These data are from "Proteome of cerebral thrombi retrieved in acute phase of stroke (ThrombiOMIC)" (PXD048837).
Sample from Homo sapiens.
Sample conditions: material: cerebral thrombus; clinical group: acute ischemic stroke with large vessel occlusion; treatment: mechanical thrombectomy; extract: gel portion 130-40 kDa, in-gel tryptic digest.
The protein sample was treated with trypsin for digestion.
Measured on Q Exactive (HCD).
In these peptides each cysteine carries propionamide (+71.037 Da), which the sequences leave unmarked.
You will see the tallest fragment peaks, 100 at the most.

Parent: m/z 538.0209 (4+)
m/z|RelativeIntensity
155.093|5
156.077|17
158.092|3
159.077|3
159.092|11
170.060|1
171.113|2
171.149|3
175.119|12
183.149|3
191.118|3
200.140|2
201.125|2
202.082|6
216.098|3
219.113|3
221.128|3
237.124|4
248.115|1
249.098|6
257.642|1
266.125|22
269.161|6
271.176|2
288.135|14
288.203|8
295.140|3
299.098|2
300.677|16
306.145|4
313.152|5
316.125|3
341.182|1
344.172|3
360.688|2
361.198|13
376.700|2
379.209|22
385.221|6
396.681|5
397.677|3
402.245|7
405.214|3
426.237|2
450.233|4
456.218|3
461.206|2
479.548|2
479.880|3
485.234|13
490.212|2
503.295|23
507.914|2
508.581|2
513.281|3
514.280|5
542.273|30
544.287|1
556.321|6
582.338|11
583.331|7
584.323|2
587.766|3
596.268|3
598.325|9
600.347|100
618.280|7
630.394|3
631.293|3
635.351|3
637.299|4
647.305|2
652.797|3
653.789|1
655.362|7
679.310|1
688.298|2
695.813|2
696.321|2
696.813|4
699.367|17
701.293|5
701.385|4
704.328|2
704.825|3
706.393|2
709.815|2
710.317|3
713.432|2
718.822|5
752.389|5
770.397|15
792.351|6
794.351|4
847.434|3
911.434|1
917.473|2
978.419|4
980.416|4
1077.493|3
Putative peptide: HQLYIDETVNSNIPTNLR with a sodium ion in place of a proton (+21.982 Da); the site is not settled (0.90)
Protein match: Fibrinogen beta chain (FGB, P02675)
Assigned peaks: 175.119 y1; 288.203 y2; 402.245 y3; 503.295 y4; 600.347 y5; 300.677 y5++; 713.432 y6; 266.125 b2; 379.209 b3; 542.273 b4; 655.362 b5; 461.206 b7++; 718.822 b12++; 158.092 y1-NH3; 271.176 y2-NH3; 385.221 y3-NH3; 582.338 y5-H2O; 248.115 b2-H2O; 249.098 b2-NH3; 361.198 b3-H2O; 652.797 b11-H2O++; 709.815 b12-H2O++; 710.317 b12-NH3++; 514.280 a4; 201.125 int. TV; 202.082 int. NS; 216.098 int. TN; 295.140 int. PTN-H2O; 313.152 int. PTN; 316.125 int. NSN; 405.214 int. QLY; 426.237 int. NIPT